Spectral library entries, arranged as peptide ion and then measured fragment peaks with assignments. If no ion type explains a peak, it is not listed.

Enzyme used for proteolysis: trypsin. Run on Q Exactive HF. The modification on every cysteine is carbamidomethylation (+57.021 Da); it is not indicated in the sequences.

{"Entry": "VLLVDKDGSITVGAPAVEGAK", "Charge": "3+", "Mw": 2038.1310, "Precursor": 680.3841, "mz_array": [147.113, 169.096, 185.165, 187.143, 199.180, 201.123, 213.159, 215.138, 226.117, 227.174, 229.118, 258.143, 268.164, 275.169, 286.138, 297.154, 326.242, 336.186, 404.212, 525.268, 574.317, 671.372, 742.411, 799.428, 898.494, 927.505, 999.517], "intensity_array": [34, 9, 98, 12, 11, 30, 86, 10, 9, 8, 11, 17, 11, 26, 25, 8, 34, 9, 28, 8, 10, 98, 12, 100, 27, 27, 23], "ion": ["y1", "int(AP)", "a2", "int(IT-28)", "int(LL-28)", "y2-17", "b2", "int(IT)", "int(GAP)", "int(LL)", "int(VE)", "y3-17", "int(PAV)", "y3", "int(VEG)", "int(GAPA)", "b3", "y7^2", "y4", "int(PAVEGA)", "y6", "y7", "y8", "y9", "y10", "b9", "y11"]}
Confidence: firm, 99%

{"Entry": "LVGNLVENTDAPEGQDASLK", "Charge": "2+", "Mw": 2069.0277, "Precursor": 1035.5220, "mz_array": [147.112, 172.072, 185.164, 213.161, 271.139, 284.122, 285.155, 347.228, 356.227, 367.195, 384.223, 412.184, 418.266, 469.313, 480.281, 497.307, 527.207, 533.290, 598.244, 718.370, 944.465, 1015.502, 1130.529, 1231.571, 1345.606, 1457.628, 1474.661, 1573.723, 1574.727], "intensity_array": [7, 26, 36, 36, 19, 5, 46, 7, 19, 23, 36, 7, 18, 20, 19, 19, 28, 17, 9, 35, 100, 62, 23, 23, 22, 16, 31, 16, 17], "ion": ["y1", "int(GN)", "a2", "b2", "int(VGN)", "int(DAP)", "int(GNL)", "y3", "a4", "b4-17", "b4", "int(PEGQ)", "y4", "a5", "b5-17", "b5", "int(PEGQD)", "y5", "int(PEGQDA)", "y7", "y9", "y10", "y11", "y12", "y13", "y14-17", "y14", "y15", "y15 isotope"]}
Confidence: firm, 99%

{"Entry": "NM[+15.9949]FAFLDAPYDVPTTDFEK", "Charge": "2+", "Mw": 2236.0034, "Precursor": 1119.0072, "mz_array": [245.058, 262.086, 345.154, 376.149, 409.156, 415.182, 423.221, 463.163, 475.221, 480.189, 562.247, 627.258, 691.290, 740.336, 819.398, 837.399, 870.431, 936.468, 1311.604, 1382.630, 1383.637, 1497.655], "intensity_array": [7, 73, 8, 22, 39, 16, 9, 5, 5, 23, 7, 7, 15, 6, 7, 100, 7, 33, 29, 6, 7, 9], "ion": ["b2-17", "b2", "b3-64", "int(PYD)", "b3", "int(PTTD)", "y3", "b4-17", "int(PYDV)", "b4", "int(PTTDF)", "b5", "int(PTTDFE)", "b6", "y7-18", "y7", "y15-18^2", "y8", "y11", "y12", "y12 isotope", "b13"]}
Confidence: firm, 99%

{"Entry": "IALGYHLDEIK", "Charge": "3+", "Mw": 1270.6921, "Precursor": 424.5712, "mz_array": [110.071, 129.102, 130.086, 136.076, 147.113, 157.133, 185.128, 223.154, 242.150, 251.147, 260.197, 301.130, 358.153, 366.176, 371.227, 377.710, 389.238, 487.748, 495.218, 504.267, 544.289, 617.351, 754.405, 974.489], "intensity_array": [44, 65, 45, 57, 68, 100, 37, 5, 13, 6, 46, 6, 21, 7, 12, 27, 5, 8, 17, 12, 6, 18, 17, 13], "ion": ["imm H", "y1-18", "y1-17", "imm Y", "y1", "a2", "b2", "int(HL-28)", "int(ALG)", "int(HL)", "y2", "int(YH)", "int(GYH)", "int(HLD)", "y3-18", "y6^2", "y3", "y8^2", "int(HLDE)", "y4", "y9^2", "y5", "y6", "y8"]}
Confidence: firm, 99%